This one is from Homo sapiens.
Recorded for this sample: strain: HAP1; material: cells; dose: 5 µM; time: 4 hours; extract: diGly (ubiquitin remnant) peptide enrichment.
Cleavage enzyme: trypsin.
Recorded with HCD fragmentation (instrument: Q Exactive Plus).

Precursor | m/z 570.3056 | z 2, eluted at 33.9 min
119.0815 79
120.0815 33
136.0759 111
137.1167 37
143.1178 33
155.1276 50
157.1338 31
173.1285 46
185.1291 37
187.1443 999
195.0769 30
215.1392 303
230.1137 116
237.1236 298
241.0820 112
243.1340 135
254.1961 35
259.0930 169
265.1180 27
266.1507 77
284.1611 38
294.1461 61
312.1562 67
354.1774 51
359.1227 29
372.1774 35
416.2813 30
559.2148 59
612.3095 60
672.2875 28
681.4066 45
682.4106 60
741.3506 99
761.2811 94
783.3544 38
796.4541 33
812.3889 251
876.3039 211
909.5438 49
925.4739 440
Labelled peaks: y1 +K[Label:13C(6)15N(2)] 155.1276, y2 +V 254.1961, y5 +NDE 612.3095, y6 +E 741.3506, y7 +A 812.3889, y8 +L 925.4739, b2 +TI 215.1392, y1-H2O 137.1167, a2 187.1443, int. LA-CO 157.1338, int. LA 185.1291, int. END 359.1227
Putative peptide: TILAENDEVK[Label:13C(6)15N(2)] 99%
Modifications: a heavy SILAC label on K10
Formula: C42[13C]6H82N10[15N]2O19
Monoisotopic mass: 1138.5961 Da
Explained intensity: 52%
From protein: Protein Jade-1 (JADE1, Q6IE81)
Observed mass: 1138.597 Da
Residues whose order the peaks leave open: T1-I2, N6-E8